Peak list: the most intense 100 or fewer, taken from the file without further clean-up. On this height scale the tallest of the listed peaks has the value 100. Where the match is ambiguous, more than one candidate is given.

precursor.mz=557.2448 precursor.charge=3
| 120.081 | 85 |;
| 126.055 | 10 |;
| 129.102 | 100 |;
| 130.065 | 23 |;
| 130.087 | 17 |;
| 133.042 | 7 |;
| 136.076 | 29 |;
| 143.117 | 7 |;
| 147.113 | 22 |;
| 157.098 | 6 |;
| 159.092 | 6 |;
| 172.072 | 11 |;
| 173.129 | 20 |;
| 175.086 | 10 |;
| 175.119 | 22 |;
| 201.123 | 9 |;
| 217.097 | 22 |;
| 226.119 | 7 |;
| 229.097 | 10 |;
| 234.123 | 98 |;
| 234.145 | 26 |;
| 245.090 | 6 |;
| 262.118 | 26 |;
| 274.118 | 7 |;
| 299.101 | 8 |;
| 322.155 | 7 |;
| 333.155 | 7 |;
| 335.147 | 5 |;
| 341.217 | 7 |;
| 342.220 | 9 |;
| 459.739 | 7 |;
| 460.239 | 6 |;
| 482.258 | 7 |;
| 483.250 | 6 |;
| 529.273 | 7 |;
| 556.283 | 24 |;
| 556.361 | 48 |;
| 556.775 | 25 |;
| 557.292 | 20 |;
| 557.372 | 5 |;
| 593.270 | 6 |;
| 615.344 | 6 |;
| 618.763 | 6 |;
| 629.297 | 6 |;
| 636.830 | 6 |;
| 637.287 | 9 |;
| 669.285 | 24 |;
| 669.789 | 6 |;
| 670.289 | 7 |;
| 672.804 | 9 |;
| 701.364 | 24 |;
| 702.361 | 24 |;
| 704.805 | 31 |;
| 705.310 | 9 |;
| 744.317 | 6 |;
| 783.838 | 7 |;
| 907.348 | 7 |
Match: NFATSNKM(diox)DM(ox)TFSK [probable, 90%]
PTMs: dioxidation on M8 and oxidation on M10 | Formula: C69H108N18O26S2 | Calculated mass: 1668.7124 Da | Precursor mass error: +0.1 ppm | Intensity explained: 53% | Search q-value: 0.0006 | Protein: Apolipoprotein B-100 (APOB, P04114) | Residues: 1580-1593 | Organism: Homo sapiens | Stretches of unproven order: N1-F2, S5-K7, T11-F12
Matched peaks: 129.102 is y1-H2O, 234.123 is a2, 120.081 is Imm-F, 704.805 is y12 2+, 234.145 is y2, 262.118 is b2, 669.285 is y11 2+, 147.113 is y1, 130.087 is y1-NH3, 672.804 is y12-CH4SO 2+, 637.287 is y11-CH4SO 2+, 705.310 is y12 2+ M+1, 907.348 is y7, 482.258 is y4, 333.155 is b3, 670.289 is y11 2+ M+2, 669.789 is y11 2+ M+1, 744.317 is y6, 618.763 is y10 2+, 245.090 is b2-NH3, 629.297 is y5

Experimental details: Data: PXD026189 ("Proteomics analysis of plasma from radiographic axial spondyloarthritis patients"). The specimen is from Homo sapiens. Experimental condition: material: depleted plasma; time: baseline; treatment: none (pre-treatment); clinical group: axial spondyloarthritis, responder. Protein digestion was performed with trypsin. Instrument = Q Exactive HF.